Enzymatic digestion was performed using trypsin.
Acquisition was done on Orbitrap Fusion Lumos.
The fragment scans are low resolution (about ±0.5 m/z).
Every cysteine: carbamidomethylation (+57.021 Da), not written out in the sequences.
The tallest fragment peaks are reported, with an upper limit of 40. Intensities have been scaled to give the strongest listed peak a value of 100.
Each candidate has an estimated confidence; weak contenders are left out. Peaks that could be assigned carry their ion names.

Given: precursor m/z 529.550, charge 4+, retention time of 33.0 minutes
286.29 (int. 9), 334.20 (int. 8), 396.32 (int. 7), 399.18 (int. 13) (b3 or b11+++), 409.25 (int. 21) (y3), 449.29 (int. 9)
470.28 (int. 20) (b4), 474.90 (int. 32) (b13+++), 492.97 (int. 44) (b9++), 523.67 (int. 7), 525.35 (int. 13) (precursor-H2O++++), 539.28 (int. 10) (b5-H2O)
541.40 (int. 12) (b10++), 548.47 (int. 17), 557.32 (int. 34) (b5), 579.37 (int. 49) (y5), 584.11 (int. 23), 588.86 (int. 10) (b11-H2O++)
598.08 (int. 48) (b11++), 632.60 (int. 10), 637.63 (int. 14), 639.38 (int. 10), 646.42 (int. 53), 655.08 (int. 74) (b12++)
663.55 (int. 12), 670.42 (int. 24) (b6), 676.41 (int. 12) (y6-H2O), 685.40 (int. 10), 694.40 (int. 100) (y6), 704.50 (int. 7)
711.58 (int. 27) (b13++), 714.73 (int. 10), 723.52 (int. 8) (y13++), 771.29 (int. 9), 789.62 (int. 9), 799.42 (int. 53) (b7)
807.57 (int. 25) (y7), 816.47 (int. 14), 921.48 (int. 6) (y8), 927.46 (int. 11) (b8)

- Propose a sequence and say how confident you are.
  RLEASLEKGPLNIDGIYVK
Reliability: almost certain, 99%

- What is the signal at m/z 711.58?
  The peak at m/z 711.58 is b13++: the first 13 residues (RLEASLEKGPLNI), charge 2+.